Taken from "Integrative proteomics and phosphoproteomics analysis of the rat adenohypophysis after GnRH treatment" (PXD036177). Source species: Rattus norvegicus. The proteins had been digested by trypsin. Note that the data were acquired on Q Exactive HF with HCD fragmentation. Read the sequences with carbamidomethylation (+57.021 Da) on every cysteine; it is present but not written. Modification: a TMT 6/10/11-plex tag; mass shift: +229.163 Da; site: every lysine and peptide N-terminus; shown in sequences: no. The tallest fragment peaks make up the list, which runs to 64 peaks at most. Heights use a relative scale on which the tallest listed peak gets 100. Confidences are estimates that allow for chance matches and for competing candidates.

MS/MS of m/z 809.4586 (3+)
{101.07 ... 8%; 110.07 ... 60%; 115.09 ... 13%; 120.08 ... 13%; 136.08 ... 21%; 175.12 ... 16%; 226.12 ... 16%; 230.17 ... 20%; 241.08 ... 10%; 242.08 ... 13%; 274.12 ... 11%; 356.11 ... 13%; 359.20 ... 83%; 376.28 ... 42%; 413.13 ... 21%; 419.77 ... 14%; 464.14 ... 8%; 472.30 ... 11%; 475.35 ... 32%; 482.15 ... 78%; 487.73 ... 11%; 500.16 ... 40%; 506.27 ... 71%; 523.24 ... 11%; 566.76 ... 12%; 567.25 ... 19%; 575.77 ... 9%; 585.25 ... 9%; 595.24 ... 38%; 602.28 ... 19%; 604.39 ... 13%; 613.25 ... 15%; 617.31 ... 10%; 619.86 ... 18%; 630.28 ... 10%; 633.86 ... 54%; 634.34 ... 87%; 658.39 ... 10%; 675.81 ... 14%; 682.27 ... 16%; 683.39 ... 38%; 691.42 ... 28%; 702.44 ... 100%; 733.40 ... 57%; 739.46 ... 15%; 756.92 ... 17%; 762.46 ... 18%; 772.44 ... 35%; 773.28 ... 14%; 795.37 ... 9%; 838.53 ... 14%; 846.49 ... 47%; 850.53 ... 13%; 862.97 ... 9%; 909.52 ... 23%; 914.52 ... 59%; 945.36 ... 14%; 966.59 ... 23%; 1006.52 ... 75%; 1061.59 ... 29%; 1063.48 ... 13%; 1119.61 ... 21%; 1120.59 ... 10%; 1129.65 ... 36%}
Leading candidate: ELPLGVQYHVFPDPAGTK
Match confidence: almost certain
Precursor error: +5.3 ppm
Intensity explained: 34%
Bond coverage: 10 of 17
Protein match: Putative GDP-L-fucose pyrophosphorylase (Fpgt, Q712G8)
Taxon: Rattus norvegicus
Fragment assignments:
101.07  immonium Q
110.07  immonium H
120.08  immonium F
136.08  immonium Y
226.12  PAG internal
230.17  intact tag
376.28  y1
472.30  b2
633.86  b9^2
683.39  b10^2
702.44  y5
739.46  b5
756.92  b11^2
838.53  b6
862.97  b13^2
914.52  y7
966.59  b7
1061.59  y8
1129.65  b8